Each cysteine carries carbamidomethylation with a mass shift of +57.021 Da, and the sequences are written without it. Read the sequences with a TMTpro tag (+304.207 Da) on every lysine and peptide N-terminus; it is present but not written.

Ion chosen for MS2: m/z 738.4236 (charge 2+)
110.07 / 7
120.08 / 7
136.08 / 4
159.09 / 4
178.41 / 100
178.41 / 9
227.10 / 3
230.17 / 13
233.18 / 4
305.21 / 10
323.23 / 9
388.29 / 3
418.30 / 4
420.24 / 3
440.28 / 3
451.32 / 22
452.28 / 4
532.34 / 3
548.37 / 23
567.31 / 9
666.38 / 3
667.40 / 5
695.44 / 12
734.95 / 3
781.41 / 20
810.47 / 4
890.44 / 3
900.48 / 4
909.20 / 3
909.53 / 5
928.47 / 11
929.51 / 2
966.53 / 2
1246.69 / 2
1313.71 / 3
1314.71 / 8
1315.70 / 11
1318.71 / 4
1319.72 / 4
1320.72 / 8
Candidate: FDVDFPK
How sure: near certain, 99%
Modified residues: only the fixed ones | Calculated mass: 1474.8317 Da | Error: +0.6 ppm | Bond coverage: 6 of 6 | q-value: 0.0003 | Protein's organism: Homo sapiens | Specificity: one end was not made by the enzyme | Order taken from the database: none
Ion assignments: 120.08 = F immonium; 305.21 = cleaved tag; 451.32 = y1+; 452.28 = b1+; 548.37 = y2+; 567.31 = b2+; 666.38 = b3+; 695.44 = y3+; 781.41 = b4+; 810.47 = y4+; 900.48 = a5+; 909.53 = y5+; 928.47 = b5+

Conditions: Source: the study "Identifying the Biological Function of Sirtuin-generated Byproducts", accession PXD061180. This sample is of Homo sapiens origin. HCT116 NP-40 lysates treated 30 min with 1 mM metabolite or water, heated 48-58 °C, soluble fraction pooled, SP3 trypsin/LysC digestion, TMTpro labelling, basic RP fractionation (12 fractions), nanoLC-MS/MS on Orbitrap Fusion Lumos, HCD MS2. Sample details: strain: HCT116; material: cell lysate; extract: soluble fraction after 48-58 °C heat gradient; multiplexed treatments: water control, O-acetyl-ADP-ribose, ADP-ribose, nicotinamide, NAD, AMP (1 mM each). Enzymatic digestion was performed using trypsin. Mass spectrometer Orbitrap Fusion Lumos, fragmentation HCD.